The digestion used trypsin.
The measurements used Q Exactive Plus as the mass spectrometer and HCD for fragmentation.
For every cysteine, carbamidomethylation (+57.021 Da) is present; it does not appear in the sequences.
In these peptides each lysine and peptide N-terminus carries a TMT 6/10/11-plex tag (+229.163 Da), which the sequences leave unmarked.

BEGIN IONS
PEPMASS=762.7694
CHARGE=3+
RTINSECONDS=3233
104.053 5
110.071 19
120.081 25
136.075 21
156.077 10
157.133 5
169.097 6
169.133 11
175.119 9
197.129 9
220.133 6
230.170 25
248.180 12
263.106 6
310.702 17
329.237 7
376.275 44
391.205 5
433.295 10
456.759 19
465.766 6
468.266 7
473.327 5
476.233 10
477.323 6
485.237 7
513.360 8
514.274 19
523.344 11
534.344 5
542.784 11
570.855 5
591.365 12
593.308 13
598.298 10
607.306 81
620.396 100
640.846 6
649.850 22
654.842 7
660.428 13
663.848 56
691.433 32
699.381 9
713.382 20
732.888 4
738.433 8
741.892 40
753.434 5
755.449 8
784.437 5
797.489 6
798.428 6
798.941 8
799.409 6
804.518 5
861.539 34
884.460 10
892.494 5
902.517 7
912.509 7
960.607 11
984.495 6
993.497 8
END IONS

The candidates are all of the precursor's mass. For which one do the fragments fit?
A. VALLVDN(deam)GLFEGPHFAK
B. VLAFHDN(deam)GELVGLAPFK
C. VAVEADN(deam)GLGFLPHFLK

B, sequence VLAFHDN(deam)GELVGLAPFK.

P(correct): 0.99
Ions assigned:
m/z 376.275: y1+
m/z 523.344: y2+
m/z 620.396: y3+
m/z 310.702: y3++
m/z 691.433: y4+
m/z 804.518: y5+
m/z 861.539: y6+
m/z 960.607: y7+
m/z 329.237: b1+
m/z 513.360: b3+
m/z 660.428: b4+
m/z 797.489: b5+
m/z 912.509: b6+
m/z 456.759: b6++
m/z 514.274: b7++
m/z 542.784: b8++
m/z 607.306: b9++
m/z 663.848: b10++
m/z 713.382: b11++
m/z 741.892: b12++
m/z 798.428: b13++
m/z 598.298: b9-H2O++
m/z 654.842: b10-H2O++
m/z 732.888: b12-H2O++
m/z 169.097: int. AP
m/z 110.071: immonium H
m/z 120.081: immonium F
m/z 230.170: cleaved tag